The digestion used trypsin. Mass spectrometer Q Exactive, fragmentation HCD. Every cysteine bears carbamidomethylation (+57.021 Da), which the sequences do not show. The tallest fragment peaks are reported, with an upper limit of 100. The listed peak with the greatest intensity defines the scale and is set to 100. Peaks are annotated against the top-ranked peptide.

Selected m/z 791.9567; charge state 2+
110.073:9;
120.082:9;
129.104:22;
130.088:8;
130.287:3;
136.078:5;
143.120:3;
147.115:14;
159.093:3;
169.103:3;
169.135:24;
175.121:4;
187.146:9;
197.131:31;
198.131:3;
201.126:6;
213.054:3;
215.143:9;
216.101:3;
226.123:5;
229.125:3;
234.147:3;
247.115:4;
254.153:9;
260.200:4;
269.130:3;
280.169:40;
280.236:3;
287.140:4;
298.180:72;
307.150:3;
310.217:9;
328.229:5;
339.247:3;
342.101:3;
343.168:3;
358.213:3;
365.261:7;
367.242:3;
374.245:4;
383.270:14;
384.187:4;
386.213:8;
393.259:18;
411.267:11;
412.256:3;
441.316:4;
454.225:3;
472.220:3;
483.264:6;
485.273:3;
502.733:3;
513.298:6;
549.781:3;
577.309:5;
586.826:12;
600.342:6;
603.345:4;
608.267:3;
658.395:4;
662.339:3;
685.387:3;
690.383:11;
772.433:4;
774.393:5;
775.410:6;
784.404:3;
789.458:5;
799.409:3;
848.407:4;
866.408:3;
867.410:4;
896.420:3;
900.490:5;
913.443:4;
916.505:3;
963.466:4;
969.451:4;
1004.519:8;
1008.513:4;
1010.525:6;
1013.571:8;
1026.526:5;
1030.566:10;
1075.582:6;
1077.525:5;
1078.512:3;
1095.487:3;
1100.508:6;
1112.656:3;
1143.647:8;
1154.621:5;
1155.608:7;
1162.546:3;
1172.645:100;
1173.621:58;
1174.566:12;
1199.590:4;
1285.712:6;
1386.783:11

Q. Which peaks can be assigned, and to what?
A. y1 +K at 147.12, y2 +L at 260.20, y3 +N at 374.25, y5 +TQ at 603.35, y6 +S at 690.38, y7 +V at 789.46, y10 +ASQ at 1075.58, y11 +P at 1172.65, y11^2+ at 586.83, y12 +I at 1285.71, y13 +T at 1386.78, b2 +PV at 197.13, b3 +T at 298.18, b4 +I at 411.27, y1-H2O at 129.10, y1-NH3 at 130.09, y4-NH3 at 485.27, y7-NH3 at 772.43, y8-NH3 at 900.49, y11-H2O at 1154.62, y11-NH3 at 1155.61, y13-NH3^2+ at 685.39, b3-H2O at 280.17, b4-H2O at 393.26, a2 at 169.14, a4 at 383.27, internal TI-CO at 187.15, internal VT at 201.13, internal TI at 215.14, internal SQ at 216.10, internal ASQ-H2O at 269.13, internal ASQ at 287.14, internal PASQV at 483.26

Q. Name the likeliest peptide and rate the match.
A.
- PVTIPASQVSTQNLK 99%

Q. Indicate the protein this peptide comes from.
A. Cordon-bleu protein-like 1 (COBLL1, Q53SF7), residues 955 to 969.

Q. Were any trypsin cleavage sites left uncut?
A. No site was missed.

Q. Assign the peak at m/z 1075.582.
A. Ion y10 is the peak at m/z 1075.582: the last 10 residues (ASQVSTQNLK), charge 1+.